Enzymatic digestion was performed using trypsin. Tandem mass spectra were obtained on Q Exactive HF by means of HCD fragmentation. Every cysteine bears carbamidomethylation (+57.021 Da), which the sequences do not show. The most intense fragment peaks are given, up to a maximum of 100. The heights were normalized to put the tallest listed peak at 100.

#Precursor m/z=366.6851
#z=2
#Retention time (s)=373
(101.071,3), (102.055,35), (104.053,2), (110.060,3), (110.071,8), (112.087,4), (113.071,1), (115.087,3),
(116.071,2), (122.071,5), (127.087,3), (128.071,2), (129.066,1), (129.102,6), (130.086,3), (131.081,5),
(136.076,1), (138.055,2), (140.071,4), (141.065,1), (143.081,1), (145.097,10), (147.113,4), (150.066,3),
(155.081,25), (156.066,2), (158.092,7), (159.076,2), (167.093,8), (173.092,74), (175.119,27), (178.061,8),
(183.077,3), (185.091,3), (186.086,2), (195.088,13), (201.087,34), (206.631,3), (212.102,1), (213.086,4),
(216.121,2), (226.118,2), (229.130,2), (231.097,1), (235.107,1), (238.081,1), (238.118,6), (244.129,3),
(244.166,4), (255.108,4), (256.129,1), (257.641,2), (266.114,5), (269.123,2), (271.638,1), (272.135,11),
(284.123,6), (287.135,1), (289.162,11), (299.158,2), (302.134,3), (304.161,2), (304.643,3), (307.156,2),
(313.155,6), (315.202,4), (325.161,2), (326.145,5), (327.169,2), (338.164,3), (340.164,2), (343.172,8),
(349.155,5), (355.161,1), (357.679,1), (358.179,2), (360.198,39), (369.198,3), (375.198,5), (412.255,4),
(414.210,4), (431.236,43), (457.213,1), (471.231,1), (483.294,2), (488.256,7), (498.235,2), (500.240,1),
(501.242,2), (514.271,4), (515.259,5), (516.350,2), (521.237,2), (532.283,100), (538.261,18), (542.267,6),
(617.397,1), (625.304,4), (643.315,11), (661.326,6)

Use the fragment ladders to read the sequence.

In neutral form, the 2+ precursor at m/z 366.6851 has a mass of 731.356 Da.

The y series is read from the C-terminus and starts from water plus a proton (19.018):
y1 175.119: +156.101 = R
y2 289.162: +114.043 = N
y3 360.198: +71.036 = A
y4 431.236: +71.038 = A
y5 532.283: +101.047 = T
y6 661.326: +129.043 = E
Between the last y ion and the whole peptide (MH+): 71.04 = A

b series, reading in from the N-terminus, initial value a proton (1.007):
b2 201.087: +200.080 = a gap that could be A + E
b3 302.134: +101.047 = T

The sequence assigned to this spectrum is AETAANR, and its computed mass is 731.356 Da.

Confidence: 99%
Identified fragments:
* 102.055 = imm(E)
* 112.087 = imm(R-NH3)
* 115.087 = internal AA-CO
* 143.081 = internal AA
* 158.092 = y(1)-NH3
* 173.092 = a(2)
* 175.119 = y(1)
* 183.077 = b(2)-H2O
* 186.086 = internal AN
* 201.087 = b(2)
* 213.086 = internal ET-H2O
* 216.121 = y(4)²⁺
* 226.118 = internal TAA-H2O
* 231.097 = internal ET
* 244.129 = internal TAA
* 257.641 = y(5)-H2O²⁺
* 272.135 = y(2)-NH3
* 284.123 = b(3)-H2O
* 289.162 = y(2)
* 302.134 = b(3)
* 343.172 = y(3)-NH3
* 355.161 = b(4)-H2O
* 357.679 = parent-H2O²⁺
* 360.198 = y(3)
* 414.210 = y(4)-NH3
* 431.236 = y(4)
* 514.271 = y(5)-H2O
* 515.259 = y(5)-NH3
* 532.283 = y(5)
* 643.315 = y(6)-H2O
* 661.326 = y(6)